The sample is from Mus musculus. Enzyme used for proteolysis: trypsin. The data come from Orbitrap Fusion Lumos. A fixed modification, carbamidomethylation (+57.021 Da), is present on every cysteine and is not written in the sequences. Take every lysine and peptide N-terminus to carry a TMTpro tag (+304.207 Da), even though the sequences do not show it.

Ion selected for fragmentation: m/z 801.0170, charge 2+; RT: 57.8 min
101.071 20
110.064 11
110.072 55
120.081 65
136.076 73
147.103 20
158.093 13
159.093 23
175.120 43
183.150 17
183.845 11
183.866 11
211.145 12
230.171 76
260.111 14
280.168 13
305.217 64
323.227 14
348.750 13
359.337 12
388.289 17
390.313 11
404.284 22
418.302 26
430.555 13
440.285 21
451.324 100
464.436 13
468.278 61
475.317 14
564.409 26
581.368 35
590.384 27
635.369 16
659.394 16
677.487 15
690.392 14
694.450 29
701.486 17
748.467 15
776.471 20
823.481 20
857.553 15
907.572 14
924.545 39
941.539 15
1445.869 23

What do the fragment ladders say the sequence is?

Precursor at m/z 801.0170 and 2+, hence neutral mass 1600.019 Da.

Stepping through the y ions from the C-terminus, beginning from water plus a proton (19.018):
y1 451.324: +432.306 = K(+304.21)
y2 564.409: +113.085 = L/I
y3 677.487: +113.078 = L/I
y5 907.572: +230.085 = a gap (could be E + T, in either order)
Mass difference, last y ion to MH+: 693.45 = a gap, not read here

b ladder, read from the N-terminal end, beginning with a proton (1.007):
b1 468.278: +467.271 = Y with the terminal +304.21
b2 581.368: +113.090 = L/I
b3 694.450: +113.082 = L/I
b4 823.481: +129.031 = E
b5 924.545: +101.064 = T
Mass difference, last b ion to MH+ minus H2O: 658.47 = a gap, not read here

The peptide assignment is YILETLLK, for which the calculated mass is 1600.010 Da. Caveat: nothing in these steps tells L from I.

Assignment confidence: 99%
What each peak is: 451.32 = y1, 136.08 = immonium Y, 305.22 = cleaved tag, 468.28 = b1, 924.55 = b5, 581.37 = b2, 694.45 = b3, 564.41 = y2, 440.29 = a1, 823.48 = b4, 677.49 = y3, 907.57 = y5